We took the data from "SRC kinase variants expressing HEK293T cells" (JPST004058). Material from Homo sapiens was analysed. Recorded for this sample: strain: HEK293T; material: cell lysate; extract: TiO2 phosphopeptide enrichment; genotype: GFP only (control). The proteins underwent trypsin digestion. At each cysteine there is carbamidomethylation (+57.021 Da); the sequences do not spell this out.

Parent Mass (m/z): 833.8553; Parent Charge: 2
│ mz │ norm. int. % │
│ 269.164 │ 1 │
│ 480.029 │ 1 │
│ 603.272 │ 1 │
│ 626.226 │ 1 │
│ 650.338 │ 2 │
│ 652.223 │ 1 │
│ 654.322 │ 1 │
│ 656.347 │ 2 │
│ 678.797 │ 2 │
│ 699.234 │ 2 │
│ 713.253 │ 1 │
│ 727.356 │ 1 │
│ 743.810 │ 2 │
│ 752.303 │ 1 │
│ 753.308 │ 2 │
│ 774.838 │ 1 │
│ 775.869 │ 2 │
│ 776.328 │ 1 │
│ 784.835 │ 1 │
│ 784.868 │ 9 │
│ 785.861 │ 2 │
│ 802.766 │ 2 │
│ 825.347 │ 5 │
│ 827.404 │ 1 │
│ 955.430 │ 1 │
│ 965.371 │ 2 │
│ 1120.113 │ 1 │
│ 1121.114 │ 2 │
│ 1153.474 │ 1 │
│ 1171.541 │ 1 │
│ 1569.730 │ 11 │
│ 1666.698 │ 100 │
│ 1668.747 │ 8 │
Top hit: AKS[+79.9663]EESEATSWFSK (weak) / AKSEES[+79.9663]EATSWFSK (very weak)
Peak annotations, assuming the first: b3-H3PO4 (269.16), y5 (654.32), prec-H3PO4^2 (784.87), prec-NH3^2 (825.35), y10 (1171.54), prec (1666.70)